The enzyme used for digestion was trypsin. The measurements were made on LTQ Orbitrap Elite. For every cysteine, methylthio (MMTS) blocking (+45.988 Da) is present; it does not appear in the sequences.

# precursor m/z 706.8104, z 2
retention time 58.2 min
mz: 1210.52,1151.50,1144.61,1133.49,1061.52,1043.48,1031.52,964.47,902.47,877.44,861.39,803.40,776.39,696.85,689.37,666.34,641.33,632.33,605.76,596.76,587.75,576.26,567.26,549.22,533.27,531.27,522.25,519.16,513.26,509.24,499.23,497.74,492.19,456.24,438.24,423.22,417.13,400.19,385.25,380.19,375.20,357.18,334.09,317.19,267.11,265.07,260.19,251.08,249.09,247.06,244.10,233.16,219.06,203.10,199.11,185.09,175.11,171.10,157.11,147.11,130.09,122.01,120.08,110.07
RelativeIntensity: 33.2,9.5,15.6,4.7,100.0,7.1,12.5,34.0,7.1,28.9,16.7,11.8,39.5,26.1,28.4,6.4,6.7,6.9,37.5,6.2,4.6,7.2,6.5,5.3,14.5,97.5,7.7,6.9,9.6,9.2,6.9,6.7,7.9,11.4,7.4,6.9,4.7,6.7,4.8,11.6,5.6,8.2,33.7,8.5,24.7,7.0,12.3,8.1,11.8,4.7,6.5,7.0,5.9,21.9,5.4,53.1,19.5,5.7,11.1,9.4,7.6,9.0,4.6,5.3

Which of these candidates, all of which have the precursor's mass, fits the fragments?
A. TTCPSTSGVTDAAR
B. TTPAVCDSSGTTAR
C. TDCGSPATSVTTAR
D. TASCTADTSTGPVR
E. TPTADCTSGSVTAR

Answer: A

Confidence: 99%
Peaks accounted for: b2-18 = 185.09; b2 = 203.10; int CP-28 = 219.06; int CP = 247.06; y3 = 317.19; b3-18 = 334.09; y11(2+) = 531.27; y5 = 533.27; y12-18(2+) = 596.76; y12(2+) = 605.76; y6 = 632.33; y8 = 776.39; y9 = 877.44; y10 = 964.47; y11 = 1061.52; y12 = 1210.52